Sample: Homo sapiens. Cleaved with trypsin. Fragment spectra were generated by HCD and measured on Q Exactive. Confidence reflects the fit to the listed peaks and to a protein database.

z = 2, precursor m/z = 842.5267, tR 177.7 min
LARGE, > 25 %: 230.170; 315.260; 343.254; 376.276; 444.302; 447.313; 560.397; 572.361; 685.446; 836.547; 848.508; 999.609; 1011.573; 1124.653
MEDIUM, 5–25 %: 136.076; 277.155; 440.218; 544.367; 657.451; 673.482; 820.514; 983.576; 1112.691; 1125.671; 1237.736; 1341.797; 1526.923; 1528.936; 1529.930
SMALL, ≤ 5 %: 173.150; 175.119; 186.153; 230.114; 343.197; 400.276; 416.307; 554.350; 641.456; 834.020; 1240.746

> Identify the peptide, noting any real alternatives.
(tmt)-LTQLYYLLAK(tmt)
P(correct): 0.99
Other possibilities: nothing close

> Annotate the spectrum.
immonium Y (136.076), internal-TQ (230.114), tag ion (230.170), internal-LY (277.155), a1 (315.260), internal-TQL (343.197), b1 (343.254), y1 (376.276), a2 (416.307), internal-LYY (440.218), b2 (444.302), y2 (447.313), a3 (544.367), b3-H2O (554.350), y3 (560.397), b3 (572.361), a4 (657.451), y4 (673.482), b4 (685.446), a5 (820.514), p-NH3++ (834.020), y5 (836.547), b5 (848.508), a6 (983.576), y6 (999.609), b6 (1011.573), y7 (1112.691), b7 (1124.653), b8 (1237.736), y8 (1240.746), y9 (1341.797)

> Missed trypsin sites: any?
No site was missed.

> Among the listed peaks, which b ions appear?
b1, b2, b3, b4, b5, b6, b7 and b8.

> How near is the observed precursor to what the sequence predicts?
theoretical_mz=842.5261; error=+0.7 ppm.

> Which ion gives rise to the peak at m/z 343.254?
m/z 343.254: b1, the first residue (L), charge 1+.